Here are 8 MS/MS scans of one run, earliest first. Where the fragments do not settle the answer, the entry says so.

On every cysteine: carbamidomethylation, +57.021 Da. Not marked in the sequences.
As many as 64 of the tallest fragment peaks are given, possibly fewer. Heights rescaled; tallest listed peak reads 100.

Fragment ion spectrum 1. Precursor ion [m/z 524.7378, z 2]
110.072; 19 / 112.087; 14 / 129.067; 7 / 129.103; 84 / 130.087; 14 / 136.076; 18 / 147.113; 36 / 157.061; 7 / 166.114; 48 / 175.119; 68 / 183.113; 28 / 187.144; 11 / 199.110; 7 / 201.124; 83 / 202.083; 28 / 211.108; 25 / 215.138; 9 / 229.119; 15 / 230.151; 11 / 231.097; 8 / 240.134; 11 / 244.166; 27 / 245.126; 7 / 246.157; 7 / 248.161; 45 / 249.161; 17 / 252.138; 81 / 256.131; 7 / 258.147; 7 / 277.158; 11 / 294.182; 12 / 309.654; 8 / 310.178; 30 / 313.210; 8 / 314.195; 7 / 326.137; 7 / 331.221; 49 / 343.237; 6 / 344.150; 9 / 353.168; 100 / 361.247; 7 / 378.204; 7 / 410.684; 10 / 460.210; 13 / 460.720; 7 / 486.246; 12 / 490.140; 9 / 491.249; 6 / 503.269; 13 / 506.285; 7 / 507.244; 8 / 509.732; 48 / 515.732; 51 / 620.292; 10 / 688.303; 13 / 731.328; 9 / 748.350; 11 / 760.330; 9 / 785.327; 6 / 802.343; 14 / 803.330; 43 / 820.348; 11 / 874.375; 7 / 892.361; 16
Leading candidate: [Acetyl]-SVDSDGDRR [probable, 85%]; other [unlikely, 15%]
Mods: acetylation on the N-terminus
Explained intensity: 47%
Cleavages seen: 6 of 8
Residues whose order the peaks leave open: S1-V2, G6-D7
Fragment assignments:
* 175.12 = y1
* 331.22 = y2
* 503.27 = y4
* 252.14 = y4^2
* 309.65 = y5^2
* 353.17 = y6^2
* 820.35 = y7
* 410.68 = y7^2
* 229.12 = b2
* 313.21 = y2-18
* 314.20 = y2-17
* 486.25 = y4-17
* 688.30 = y6-17
* 802.34 = y7-18
* 803.33 = y7-17
* 211.11 = b2-18
* 326.14 = b3-18
* 201.12 = a2
* 515.73 = precursor-18^2
* 112.09 = Imm-R-17

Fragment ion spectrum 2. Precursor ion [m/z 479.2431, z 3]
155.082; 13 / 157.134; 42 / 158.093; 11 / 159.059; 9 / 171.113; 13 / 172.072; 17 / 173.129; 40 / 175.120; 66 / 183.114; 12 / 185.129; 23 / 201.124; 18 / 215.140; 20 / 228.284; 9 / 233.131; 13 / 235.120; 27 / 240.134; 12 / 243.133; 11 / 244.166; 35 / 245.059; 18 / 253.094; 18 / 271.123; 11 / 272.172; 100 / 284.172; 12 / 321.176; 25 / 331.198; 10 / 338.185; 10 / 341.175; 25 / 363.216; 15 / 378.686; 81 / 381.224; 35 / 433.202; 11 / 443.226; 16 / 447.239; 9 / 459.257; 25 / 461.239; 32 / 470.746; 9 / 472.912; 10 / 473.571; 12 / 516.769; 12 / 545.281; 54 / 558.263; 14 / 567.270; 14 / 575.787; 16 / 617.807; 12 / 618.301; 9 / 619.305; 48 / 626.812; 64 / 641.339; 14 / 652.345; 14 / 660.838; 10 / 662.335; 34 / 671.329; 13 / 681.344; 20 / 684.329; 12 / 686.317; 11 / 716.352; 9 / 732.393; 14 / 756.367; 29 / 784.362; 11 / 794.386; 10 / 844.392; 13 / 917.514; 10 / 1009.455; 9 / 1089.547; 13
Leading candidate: NGLKEDHPYPHK selected as M+1 [likely, 80%]; other [unlikely, 20%]
Fragment assignments:
* 284.17 = y2
* 381.22 = y3
* 641.34 = y5
* 321.18 = y5^2
* 575.79 = y9^2
* 660.84 = y11^2
* 172.07 = b2
* 794.39 = b7
* 363.22 = y3-18
* 567.27 = b10-18^2
* 472.91 = precursor-18^3

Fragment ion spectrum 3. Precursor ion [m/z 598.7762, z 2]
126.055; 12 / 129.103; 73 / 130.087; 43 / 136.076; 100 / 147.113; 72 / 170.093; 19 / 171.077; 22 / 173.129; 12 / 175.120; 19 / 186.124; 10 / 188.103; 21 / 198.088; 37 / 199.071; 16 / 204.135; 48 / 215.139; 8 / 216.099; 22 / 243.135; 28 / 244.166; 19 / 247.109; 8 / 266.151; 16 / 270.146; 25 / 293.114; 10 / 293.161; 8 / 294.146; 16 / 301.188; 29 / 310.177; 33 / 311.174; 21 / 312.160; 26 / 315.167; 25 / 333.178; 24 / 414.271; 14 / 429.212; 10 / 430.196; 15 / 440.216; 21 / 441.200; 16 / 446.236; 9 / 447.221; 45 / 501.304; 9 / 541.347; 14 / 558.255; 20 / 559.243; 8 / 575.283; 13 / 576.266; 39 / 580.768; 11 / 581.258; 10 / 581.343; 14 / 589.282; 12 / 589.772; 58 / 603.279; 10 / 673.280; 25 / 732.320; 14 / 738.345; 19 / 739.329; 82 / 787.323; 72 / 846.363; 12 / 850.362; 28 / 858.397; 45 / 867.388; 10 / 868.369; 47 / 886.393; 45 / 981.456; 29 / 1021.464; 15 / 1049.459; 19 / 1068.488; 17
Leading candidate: QSLEYENQ[Deamidated]GK [probable, 95%]
Mods: deamidation on Q8
Explained intensity: 66%
Cleavages seen: 9 of 9
Residues whose order the peaks leave open: none
Fragment assignments:
* 147.11 = y1
* 204.14 = y2
* 333.18 = y3
* 447.22 = y4
* 576.27 = y5
* 739.33 = y6
* 868.37 = y7
* 981.46 = y8
* 1068.49 = y9
* 216.10 = b2
* 129.10 = y1-18
* 130.09 = y1-17
* 186.12 = y2-18
* 315.17 = y3-18
* 429.21 = y4-18
* 430.20 = y4-17
* 558.26 = y5-18
* 559.24 = y5-17
* 850.36 = y7-18
* 198.09 = b2-18
* 199.07 = b2-17
* 311.17 = b3-18
* 312.16 = b3-17
* 440.22 = b4-18
* 441.20 = b4-17
* 603.28 = b5-18
* 732.32 = b6-18
* 846.36 = b7-18
* 188.10 = a2
* 301.19 = a3
* 589.77 = precursor-18^2
* 215.14 = int(LE-28)
* 243.14 = int(LE)
* 293.11 = int(EY)
* 136.08 = Imm-Y

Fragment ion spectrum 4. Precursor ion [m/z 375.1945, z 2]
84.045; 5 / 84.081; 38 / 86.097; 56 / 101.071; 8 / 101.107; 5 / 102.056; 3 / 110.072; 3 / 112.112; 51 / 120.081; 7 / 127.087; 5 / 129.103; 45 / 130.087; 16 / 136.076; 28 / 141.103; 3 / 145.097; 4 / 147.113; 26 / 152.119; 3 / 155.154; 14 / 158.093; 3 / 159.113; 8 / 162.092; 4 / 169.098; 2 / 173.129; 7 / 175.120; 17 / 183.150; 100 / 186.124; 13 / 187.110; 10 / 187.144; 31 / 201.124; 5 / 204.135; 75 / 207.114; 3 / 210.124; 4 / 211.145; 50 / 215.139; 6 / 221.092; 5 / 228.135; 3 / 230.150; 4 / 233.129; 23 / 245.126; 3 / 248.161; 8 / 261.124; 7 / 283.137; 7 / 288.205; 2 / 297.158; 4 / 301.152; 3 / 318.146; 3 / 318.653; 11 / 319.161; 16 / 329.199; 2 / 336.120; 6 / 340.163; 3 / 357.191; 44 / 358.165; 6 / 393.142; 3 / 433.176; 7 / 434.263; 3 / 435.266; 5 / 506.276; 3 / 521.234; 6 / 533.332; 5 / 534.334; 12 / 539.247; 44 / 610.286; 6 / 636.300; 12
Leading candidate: [Delta:H(2)C(2)]-LAYGDGK [possible, 50%]; [Delta:H(2)C(2)]-IAYGDGK [unlikely, 35%]; other [unlikely, 15%]
Mass alone cannot separate the I and L versions.
Fragment assignments, taking the likeliest candidate:
* 147.11 = y1
* 204.14 = y2
* 319.16 = y3
* 539.25 = y5
* 610.29 = y6
* 211.15 = b2
* 129.10 = y1-18
* 130.09 = y1-17
* 186.12 = y2-18
* 187.11 = y2-17
* 301.15 = y3-18
* 521.23 = y5-18
* 261.12 = y5-18^2
* 112.11 = a1
* 183.15 = a2
* 221.09 = int(YG)
* 336.12 = int(YGD)
* 393.14 = int(YGDG)
* 84.08 = Imm-K-17
* 86.10 = Imm-L/I
* 101.11 = Imm-K
* 136.08 = Imm-Y

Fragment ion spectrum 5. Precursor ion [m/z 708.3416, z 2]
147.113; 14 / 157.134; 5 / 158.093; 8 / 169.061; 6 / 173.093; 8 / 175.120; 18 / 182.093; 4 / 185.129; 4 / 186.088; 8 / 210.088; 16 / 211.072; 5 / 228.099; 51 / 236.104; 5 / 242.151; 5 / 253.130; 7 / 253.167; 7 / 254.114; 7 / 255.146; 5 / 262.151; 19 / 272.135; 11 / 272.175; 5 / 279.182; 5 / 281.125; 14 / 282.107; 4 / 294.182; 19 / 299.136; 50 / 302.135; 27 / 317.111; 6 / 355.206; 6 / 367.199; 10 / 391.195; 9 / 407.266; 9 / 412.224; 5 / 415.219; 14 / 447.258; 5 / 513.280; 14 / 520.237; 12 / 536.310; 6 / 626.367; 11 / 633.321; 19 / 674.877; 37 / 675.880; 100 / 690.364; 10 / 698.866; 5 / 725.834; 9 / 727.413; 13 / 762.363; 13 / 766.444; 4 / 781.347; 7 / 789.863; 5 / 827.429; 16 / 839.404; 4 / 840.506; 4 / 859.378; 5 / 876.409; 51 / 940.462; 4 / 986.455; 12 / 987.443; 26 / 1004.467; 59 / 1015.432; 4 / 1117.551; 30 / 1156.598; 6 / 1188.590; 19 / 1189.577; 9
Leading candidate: [Acetyl]-ANALQNELEESR [likely, 70%]; other [unlikely, 30%]
Fragment assignments:
* 175.12 = y1
* 262.15 = y2
* 391.20 = y3
* 520.24 = y4
* 633.32 = y5
* 762.36 = y6
* 876.41 = y7
* 1004.47 = y8
* 1117.55 = y9
* 1188.59 = y10
* 228.10 = b2
* 299.14 = b3
* 412.22 = b4
* 158.09 = y1-17
* 859.38 = y7-17
* 986.46 = y8-18
* 987.44 = y8-17
* 210.09 = b2-18
* 211.07 = b2-17
* 281.13 = b3-18
* 282.11 = b3-17
* 157.13 = int(AL-28)
* 185.13 = int(AL)
* 186.09 = int(NA)
* 242.15 = int(LQ)

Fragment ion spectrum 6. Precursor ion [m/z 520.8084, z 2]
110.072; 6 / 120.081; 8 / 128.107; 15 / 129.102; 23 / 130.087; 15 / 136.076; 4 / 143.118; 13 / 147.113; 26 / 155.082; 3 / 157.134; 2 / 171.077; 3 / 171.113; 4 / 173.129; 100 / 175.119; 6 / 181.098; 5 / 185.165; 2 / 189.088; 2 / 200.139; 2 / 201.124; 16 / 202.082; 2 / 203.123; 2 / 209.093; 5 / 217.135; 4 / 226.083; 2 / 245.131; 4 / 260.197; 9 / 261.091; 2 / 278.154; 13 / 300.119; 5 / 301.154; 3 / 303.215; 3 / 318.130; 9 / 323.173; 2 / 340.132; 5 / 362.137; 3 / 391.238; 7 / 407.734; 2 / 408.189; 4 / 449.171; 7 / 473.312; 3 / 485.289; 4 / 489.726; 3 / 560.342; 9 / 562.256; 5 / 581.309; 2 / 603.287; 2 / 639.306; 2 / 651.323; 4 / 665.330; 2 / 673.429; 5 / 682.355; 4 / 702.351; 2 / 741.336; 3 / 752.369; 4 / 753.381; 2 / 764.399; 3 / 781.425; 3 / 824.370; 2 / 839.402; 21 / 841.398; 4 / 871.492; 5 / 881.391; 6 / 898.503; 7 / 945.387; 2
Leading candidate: AVT[Dehydrated]NLSNVLK [probable, 85%]; other [unlikely, 15%]
Mods: dehydration on T3
Explained intensity: 28%
Cleavages seen: 8 of 9
Residues whose order the peaks leave open: T3-N4
Fragment assignments:
* 147.11 = y1
* 260.20 = y2
* 473.31 = y4
* 560.34 = y5
* 673.43 = y6
* 485.29 = y9^2
* 171.11 = b2
* 682.36 = b7
* 781.43 = b8
* 129.10 = y1-18
* 130.09 = y1-17
* 665.33 = b7-17
* 764.40 = b8-17
* 143.12 = a2
* 301.15 = int(SNV)

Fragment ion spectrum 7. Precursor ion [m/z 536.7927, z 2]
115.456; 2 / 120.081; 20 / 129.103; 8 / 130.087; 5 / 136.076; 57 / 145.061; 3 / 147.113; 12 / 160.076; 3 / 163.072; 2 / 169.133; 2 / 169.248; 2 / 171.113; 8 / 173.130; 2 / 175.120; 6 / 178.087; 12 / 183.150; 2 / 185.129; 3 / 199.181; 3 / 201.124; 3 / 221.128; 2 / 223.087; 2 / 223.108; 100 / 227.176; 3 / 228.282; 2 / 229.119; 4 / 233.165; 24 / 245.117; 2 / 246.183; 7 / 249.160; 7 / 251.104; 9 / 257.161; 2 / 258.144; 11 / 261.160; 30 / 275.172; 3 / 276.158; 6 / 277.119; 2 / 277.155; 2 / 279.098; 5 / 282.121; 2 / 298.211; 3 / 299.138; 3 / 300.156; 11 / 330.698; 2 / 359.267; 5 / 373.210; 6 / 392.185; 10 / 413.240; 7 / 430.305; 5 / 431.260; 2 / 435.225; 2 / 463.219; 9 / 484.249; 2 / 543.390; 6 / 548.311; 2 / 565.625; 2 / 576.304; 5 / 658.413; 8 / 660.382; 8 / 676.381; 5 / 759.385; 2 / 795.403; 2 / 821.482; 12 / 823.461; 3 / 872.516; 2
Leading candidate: SYYDLALVK selected as M+1 [confident, 99%]
Mods: none
Explained intensity: 57%
Cleavages seen: 7 of 8
Residues whose order the peaks leave open: S1-Y2
Fragment assignments:
* 147.11 = y1
* 246.18 = y2
* 359.27 = y3
* 430.31 = y4
* 543.39 = y5
* 658.41 = y6
* 821.48 = y7
* 251.10 = b2
* 129.10 = y1-18
* 130.09 = y1-17
* 223.11 = a2
* 185.13 = int(LA)
* 201.12 = int(DL-28)
* 229.12 = int(DL)
* 279.10 = int(YD)
* 300.16 = int(DLA)
* 392.19 = int(YDL)
* 413.24 = int(DLAL)
* 463.22 = int(YDLA)
* 136.08 = Imm-Y

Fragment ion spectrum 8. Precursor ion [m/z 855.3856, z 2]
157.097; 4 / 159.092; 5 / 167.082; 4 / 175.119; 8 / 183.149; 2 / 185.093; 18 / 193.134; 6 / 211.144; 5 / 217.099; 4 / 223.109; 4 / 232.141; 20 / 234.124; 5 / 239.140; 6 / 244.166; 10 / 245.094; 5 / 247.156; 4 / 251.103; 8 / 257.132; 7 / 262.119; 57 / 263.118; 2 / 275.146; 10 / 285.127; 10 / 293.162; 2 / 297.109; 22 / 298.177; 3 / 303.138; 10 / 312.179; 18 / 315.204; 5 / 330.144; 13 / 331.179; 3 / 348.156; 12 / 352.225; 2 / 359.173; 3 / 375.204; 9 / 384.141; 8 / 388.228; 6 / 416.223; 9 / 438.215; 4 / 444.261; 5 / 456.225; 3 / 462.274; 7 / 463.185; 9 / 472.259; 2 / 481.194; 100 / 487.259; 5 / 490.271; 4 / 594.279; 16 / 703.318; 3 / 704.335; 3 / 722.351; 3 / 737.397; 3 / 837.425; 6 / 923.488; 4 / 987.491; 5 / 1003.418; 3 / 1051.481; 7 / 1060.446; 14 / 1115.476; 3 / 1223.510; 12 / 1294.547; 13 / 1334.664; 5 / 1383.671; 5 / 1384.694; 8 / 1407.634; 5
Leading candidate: [Acetyl]-M[Oxidation]LLAYGGQDFEDHR [probable, 85%]; other [unlikely, 15%]
Mods: acetylation on the N-terminus and oxidation on M1
Explained intensity: 23%
Cleavages seen: 8 of 13
Residues whose order the peaks leave open: M1-L2, G7-D9, F10-D12
Fragment assignments:
* 175.12 = y1
* 312.18 = y2
* 703.32 = y5
* 1003.42 = y8
* 1060.45 = y9
* 1223.51 = y10
* 1294.55 = y11
* 1407.63 = y12
* 303.14 = b2
* 416.22 = b3
* 487.26 = b4
* 239.14 = b2-64
* 285.13 = b2-18
* 352.23 = b3-64
* 275.15 = a2
* 388.23 = a3

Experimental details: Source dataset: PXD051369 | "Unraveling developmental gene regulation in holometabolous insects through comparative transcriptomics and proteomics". This sample is of Bombyx mori origin. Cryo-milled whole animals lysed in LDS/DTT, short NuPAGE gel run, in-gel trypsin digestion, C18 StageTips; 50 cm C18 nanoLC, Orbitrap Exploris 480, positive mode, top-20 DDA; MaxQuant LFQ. Experimental condition: material: whole animal; time: pupa, day 3 post-pupation; stage: pupa. The digestion used trypsin. The peptide ions were fragmented by HCD; the mass spectrometer was Orbitrap Exploris 480.